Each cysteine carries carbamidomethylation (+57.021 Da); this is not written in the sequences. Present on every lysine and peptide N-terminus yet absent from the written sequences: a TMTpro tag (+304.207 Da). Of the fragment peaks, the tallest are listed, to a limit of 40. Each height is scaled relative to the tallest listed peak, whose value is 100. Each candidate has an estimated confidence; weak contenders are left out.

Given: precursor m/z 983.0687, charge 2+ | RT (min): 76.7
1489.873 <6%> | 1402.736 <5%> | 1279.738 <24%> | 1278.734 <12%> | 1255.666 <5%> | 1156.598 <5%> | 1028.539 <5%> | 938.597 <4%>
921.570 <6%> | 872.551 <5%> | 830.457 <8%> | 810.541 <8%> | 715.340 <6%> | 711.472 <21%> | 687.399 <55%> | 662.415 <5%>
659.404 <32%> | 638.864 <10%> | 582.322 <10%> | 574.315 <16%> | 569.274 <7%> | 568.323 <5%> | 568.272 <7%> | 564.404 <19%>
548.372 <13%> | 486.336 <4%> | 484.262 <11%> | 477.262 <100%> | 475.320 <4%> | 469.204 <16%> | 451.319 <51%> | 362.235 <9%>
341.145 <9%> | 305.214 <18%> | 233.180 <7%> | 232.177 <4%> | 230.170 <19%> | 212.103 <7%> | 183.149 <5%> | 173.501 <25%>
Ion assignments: int(PN) at 212.103, whole tag at 305.214, int(PNE) at 341.145, b1 at 362.235, y1 at 451.319, int(PNEQ) at 469.204, b2 at 477.262, y2 at 564.404, int(PNEQV) at 568.272, b3 at 574.315, a4 at 659.404, b4 at 687.399, y3 at 711.472, int(PNEQVF) at 715.340, y4 at 810.541, y5-NH3 at 921.570, y5 at 938.597, y8 at 1278.734
Assignment: GDPIPNEQVFIK
ID confidence: very high, 99%
Other possibilities: none
Formula: C78[13C]14H147N17[15N]4O25
Theoretical neutral mass: 1964.1228 Da
Precursor mass error: +0.0 ppm
Share of listed intensity explained: 67%
Measured neutral mass: 1964.123 Da
Residues whose order the peaks leave open: P5-E7

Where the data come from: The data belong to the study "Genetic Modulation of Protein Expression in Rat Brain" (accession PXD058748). Sampled organism(s): Rattus norvegicus. Sample conditions: material: whole brain. Proteins were proteolysed with trypsin. Mass spectrometer Orbitrap Fusion, fragmentation HCD.